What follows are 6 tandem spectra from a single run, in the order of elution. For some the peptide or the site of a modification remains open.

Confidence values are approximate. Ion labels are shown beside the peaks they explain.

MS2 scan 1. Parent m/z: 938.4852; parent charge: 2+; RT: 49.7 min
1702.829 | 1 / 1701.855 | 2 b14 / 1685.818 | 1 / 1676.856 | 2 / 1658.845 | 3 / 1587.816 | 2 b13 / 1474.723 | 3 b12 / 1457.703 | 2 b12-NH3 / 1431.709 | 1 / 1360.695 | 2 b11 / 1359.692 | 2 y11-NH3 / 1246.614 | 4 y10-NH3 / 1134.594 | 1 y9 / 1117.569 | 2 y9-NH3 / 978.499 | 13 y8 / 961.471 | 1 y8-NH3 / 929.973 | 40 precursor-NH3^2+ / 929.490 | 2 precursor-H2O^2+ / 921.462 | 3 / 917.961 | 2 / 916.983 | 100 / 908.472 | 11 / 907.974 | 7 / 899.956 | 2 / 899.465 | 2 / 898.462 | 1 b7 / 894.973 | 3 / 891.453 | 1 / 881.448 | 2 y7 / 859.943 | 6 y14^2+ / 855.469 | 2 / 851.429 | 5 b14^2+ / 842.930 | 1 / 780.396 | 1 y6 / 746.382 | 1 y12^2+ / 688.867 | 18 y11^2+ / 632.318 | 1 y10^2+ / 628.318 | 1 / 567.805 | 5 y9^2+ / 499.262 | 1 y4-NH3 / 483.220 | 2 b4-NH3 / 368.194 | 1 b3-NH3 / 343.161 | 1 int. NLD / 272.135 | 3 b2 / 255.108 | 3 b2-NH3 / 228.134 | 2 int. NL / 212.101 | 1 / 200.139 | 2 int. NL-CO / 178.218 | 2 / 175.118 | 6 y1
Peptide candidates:
1) R[+0.9840]NLDIERPTYTNLNR (prob. 0.85)
2) something unlisted (prob. 0.15)
Mods: citrullination on R1
Calculated mass: 1874.9599 Da
Mass error: -2.1 ppm
Order not fixed by the main ion series: Y10-T11

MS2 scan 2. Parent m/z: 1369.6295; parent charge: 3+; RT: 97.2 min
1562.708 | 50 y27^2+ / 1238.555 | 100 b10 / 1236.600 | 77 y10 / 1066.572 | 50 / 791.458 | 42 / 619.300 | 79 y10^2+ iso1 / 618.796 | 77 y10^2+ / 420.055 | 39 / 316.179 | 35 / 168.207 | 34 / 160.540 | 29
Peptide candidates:
1) RGSMYMQQQQPLLSTQDFNMAADIDPQNADVYHHR via the M+1 peak (prob. 0.60)
2) something unlisted (prob. 0.40)

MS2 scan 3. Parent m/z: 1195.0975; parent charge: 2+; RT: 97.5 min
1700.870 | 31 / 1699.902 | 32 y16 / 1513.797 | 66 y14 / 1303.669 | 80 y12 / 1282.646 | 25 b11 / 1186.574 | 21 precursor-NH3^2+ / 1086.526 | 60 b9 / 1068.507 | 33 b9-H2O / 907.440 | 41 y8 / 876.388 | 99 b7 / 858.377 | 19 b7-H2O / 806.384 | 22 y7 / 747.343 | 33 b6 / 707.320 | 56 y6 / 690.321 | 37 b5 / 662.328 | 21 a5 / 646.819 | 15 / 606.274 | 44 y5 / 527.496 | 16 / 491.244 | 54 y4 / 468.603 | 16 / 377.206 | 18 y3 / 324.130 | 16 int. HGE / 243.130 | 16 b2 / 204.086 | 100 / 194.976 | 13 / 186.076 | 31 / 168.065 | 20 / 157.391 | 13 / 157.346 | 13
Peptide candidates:
1) EIYFHGEPIPVTVTVTN[+0.9840]NTEK (prob. 0.95)
2) EIYFHGEPIPVTVTVTNN[+0.9840]TEK (prob. 0.05)
Too few site-determining ions to place the modification firmly.
Mods: deamidation on N17
Calculated mass: 2388.1849 Da
Mass error: -1.9 ppm
Order not fixed by the main ion series: E1-I2, Y3-H5, P8-I9, P10-V11, T12-V13, T19-K21

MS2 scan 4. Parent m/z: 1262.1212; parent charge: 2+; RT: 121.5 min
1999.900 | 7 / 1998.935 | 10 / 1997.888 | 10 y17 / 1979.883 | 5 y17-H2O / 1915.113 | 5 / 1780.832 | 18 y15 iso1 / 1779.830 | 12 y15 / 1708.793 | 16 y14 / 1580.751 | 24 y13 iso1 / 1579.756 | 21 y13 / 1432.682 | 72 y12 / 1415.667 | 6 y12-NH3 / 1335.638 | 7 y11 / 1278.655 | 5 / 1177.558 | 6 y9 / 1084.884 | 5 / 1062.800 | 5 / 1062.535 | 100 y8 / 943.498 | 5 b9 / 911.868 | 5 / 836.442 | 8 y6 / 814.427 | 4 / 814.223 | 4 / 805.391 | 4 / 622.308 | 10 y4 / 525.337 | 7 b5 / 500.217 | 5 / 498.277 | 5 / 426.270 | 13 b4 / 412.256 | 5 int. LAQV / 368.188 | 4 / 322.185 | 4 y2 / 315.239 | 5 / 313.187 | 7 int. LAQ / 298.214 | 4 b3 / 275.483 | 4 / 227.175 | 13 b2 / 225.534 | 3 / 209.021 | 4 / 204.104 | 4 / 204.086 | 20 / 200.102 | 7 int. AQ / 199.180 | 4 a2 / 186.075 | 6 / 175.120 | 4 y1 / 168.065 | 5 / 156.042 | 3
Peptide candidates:
1) LLAQVSMAEFPGTDPETLHYFR via the M+1 peak (prob. 0.99)
Mods: none
Calculated mass: 2521.2311 Da
Order not fixed by the main ion series: S6-M7, G12-T13, P15-E16, T17-L18, H19-Y20

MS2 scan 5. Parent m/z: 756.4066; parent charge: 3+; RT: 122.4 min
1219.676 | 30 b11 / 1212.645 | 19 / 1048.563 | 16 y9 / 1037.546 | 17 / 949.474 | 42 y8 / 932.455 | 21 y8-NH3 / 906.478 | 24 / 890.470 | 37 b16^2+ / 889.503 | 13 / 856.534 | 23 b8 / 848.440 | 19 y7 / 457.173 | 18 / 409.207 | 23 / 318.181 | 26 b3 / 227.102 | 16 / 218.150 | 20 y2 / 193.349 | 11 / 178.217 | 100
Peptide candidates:
1) GLFIKPTVFSEVTDNMR[+0.9840]IAK (prob. 0.40)
2) something unlisted (prob. 0.60)

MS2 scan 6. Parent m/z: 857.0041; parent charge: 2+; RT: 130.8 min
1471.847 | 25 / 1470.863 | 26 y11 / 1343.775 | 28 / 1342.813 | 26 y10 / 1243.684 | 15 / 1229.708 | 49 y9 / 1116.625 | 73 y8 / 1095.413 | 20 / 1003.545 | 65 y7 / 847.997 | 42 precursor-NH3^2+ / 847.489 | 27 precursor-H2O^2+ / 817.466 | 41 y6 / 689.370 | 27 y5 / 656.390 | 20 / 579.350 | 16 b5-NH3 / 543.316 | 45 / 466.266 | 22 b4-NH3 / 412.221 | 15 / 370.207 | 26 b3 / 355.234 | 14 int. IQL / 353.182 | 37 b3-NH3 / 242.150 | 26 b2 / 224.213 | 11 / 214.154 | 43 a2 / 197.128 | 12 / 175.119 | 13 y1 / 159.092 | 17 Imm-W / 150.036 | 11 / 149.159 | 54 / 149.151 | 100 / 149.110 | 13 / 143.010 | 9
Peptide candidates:
1) QIQLLLWKNWTLR via the M+1 peak (prob. 0.99)
Mods: none
Calculated mass: 1710.9933 Da
Order not fixed by the main ion series: Q1-I2, N9-L12

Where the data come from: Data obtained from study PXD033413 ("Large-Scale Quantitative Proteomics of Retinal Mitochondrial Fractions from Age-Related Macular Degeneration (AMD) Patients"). Species: Homo sapiens. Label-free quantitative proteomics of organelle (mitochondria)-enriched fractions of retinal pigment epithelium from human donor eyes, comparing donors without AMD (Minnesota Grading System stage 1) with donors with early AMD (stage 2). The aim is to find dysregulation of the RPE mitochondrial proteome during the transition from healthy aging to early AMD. Recorded for this sample: material: retinal pigment epithelium, organelle-enriched fraction; clinical group: early AMD (Minnesota Grading System stage 2). Protein cleavage by trypsin. The instrument in this experiment was Orbitrap Fusion Lumos.